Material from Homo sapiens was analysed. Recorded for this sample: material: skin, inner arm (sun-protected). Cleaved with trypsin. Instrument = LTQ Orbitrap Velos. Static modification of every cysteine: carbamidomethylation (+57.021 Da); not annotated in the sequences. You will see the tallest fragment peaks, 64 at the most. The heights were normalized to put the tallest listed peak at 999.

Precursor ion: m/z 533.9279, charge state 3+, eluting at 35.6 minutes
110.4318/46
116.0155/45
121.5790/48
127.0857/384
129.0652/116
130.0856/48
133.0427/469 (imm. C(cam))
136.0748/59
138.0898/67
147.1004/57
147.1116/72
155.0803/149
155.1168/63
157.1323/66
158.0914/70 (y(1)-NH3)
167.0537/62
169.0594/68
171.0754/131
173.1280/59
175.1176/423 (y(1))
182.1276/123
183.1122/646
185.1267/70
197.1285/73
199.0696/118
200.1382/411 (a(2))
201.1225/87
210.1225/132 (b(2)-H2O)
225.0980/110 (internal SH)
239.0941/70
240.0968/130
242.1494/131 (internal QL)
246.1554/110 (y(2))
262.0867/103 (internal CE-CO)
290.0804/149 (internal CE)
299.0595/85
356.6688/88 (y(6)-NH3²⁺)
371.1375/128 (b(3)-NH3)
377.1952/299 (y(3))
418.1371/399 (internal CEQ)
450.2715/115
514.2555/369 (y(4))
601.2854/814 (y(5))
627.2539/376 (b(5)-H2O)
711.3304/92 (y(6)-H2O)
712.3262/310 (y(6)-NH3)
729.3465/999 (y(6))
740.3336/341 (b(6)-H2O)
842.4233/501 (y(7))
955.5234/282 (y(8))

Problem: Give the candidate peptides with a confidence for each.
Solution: QVCEQLIQSHMAR, 99%

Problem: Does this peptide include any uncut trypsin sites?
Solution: No.

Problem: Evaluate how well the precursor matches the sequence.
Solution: Calculated m/z: 533.9292; error: -2.4 ppm.

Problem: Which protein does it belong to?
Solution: Collagen alpha-1(XIV) chain (COL14A1, Q05707), residues 1622 to 1634.

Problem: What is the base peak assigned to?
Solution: Ion y(6) is the peak at m/z 729.3465: the last 6 residues (QSHMAR), charge 1+.